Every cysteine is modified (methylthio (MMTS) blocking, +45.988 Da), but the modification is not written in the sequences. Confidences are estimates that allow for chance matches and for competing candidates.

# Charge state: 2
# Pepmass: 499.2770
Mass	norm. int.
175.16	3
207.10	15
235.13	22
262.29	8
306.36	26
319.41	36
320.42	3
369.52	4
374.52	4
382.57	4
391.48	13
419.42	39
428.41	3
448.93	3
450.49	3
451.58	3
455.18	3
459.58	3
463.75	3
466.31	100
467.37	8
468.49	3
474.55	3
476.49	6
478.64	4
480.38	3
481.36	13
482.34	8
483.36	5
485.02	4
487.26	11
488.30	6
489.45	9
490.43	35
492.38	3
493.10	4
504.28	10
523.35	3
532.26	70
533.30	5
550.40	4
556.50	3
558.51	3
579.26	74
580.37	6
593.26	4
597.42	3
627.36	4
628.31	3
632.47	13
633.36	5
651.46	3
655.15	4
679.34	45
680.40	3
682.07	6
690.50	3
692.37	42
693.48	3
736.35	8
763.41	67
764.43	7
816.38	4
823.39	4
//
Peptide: AYALLFGSR
Probability correct: 99%
Modified residues: none | Formula: C47H72N12O12 | Error: +0.2 ppm | Intensity explained: 77% | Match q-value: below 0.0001 | Taxon: Bemisia tabaci | Order taken from the database: A1-Y2
Interpreted peaks: y1+ 175.16 | a2+ 207.10 | b2+ 235.13 | y2+ 262.29 | b3+ 306.36 | y3+ 319.41 | b4+ 419.42 | y4+ 466.31 | y4+ isotope 467.37 | prec-H2O++ 490.43 | a5+ 504.28 | b5+ 532.26 | b5+ isotope 533.30 | y5+ 579.26 | y5+ isotope 580.37 | b6+ 679.34 | b6+ isotope 680.40 | y6+ 692.37 | y6+ isotope 693.48 | b7+ 736.35 | y7+ 763.41 | y7+ isotope 764.43 | b8+ 823.39

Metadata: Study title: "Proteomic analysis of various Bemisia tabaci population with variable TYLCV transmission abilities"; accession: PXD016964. Derived from Bemisia tabaci. The sample: material: whole adult insects; medium: cotton seedlings. The digesting enzyme was trypsin. Measurements were performed with LTQ Orbitrap Velos as the instrument. Low-resolution MS/MS; allow 0.5 m/z on fragment masses.